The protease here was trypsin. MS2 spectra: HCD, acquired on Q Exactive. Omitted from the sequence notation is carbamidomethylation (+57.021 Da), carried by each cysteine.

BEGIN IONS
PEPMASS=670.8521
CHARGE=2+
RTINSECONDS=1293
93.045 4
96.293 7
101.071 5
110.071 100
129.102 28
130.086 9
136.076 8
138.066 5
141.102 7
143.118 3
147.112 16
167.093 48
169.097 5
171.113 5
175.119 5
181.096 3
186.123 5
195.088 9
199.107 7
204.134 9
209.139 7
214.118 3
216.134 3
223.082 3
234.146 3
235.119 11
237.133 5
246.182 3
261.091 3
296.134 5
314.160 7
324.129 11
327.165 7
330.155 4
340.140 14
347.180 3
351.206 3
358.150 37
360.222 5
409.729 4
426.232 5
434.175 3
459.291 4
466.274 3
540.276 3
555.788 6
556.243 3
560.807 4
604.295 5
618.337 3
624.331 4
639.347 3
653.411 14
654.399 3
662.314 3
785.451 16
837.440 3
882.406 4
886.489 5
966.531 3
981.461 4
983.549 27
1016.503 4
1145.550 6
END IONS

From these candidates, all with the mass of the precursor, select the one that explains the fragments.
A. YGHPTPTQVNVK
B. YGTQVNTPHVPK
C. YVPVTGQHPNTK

A = YGHPTPTQVNVK.

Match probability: 99%
Fragment annotation: 147.112: y1+ | 246.182: y2+ | 360.222: y3+ | 459.291: y4+ | 785.451: y7+ | 886.489: y8+ | 983.549: y9+ | 560.807: y10++ | 358.150: b3+ | 556.243: b5+ | 882.406: b8+ | 129.102: y1-H2O+ | 130.086: y1-NH3+ | 966.531: y9-NH3+ | 340.140: b3-H2O+ | 330.155: a3+ | 167.093: internal GH-CO | 171.113: internal PT-CO | 181.096: internal PT-H2O | 186.123: internal VN-CO | 195.088: internal GH | 199.107: internal PT | 214.118: internal VN | 235.119: internal HP | 327.165: internal PTQ | 426.232: internal PTQV | 540.276: internal PTQVN | 624.331: internal PTPTQV | 639.347: internal PTQVNV | 101.071: immonium Q | 110.071: immonium H | 136.076: immonium Y